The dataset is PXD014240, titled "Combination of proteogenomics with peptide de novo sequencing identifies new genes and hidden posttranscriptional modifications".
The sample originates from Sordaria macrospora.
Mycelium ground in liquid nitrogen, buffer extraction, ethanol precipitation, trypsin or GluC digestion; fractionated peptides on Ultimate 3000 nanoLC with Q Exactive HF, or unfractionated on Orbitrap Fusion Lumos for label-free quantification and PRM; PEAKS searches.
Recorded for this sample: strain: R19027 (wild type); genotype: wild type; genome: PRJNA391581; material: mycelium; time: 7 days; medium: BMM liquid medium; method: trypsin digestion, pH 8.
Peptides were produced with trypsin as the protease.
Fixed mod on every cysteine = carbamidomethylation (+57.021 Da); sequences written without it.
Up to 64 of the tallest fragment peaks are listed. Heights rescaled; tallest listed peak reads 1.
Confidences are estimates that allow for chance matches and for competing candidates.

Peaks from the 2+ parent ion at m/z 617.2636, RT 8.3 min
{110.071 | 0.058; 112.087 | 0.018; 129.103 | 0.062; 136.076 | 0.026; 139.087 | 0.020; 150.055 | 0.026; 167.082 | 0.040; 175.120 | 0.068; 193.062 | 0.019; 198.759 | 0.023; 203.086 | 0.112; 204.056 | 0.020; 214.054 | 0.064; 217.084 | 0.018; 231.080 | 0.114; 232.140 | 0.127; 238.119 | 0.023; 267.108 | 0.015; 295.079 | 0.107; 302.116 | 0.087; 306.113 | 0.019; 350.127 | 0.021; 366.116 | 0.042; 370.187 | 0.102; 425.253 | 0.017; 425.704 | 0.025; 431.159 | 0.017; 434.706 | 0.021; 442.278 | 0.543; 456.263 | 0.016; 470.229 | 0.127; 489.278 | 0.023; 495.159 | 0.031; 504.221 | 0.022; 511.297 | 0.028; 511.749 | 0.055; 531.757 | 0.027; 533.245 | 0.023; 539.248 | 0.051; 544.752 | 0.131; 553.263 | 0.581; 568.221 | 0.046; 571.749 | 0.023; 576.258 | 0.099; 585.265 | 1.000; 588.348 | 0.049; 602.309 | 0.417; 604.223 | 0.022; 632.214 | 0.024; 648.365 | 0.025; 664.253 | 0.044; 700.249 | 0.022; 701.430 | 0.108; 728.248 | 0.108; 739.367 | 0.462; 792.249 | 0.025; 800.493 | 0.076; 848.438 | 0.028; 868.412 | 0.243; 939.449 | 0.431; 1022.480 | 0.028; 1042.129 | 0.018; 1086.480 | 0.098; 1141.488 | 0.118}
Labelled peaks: {"175.120": "y1", "232.140": "y2", "442.278": "y4", "602.309": "y5", "739.367": "y6", "370.187": "y6++", "868.412": "y7", "434.706": "y7++", "939.449": "y8", "470.229": "y8++", "1086.480": "y9", "295.079": "b2", "366.116": "b3", "495.159": "b4", "632.214": "b5", "792.249": "b6", "425.253": "y4-NH3", "425.704": "y7-H2O++", "1022.480": "y9-CH4SO", "231.080": "b2-CH4SO", "302.116": "b3-CH4SO", "431.159": "b4-CH4SO", "568.221": "b5-CH4SO", "728.248": "b6-CH4SO", "604.223": "a5", "585.265": "prec-CH4SO++", "267.108": "internal EH", "110.071": "Imm-H", "112.087": "Imm-R-NH3"}
Hits:
#1 M[Oxidation]M[Oxidation]AEHCPLGR: confident, 99%
Molecular formula: C48H80N16O16S3
Mass error: +2.1 ppm
Bonds covered: 8 of 9
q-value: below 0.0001
Order not shown by the fragments: P7-L8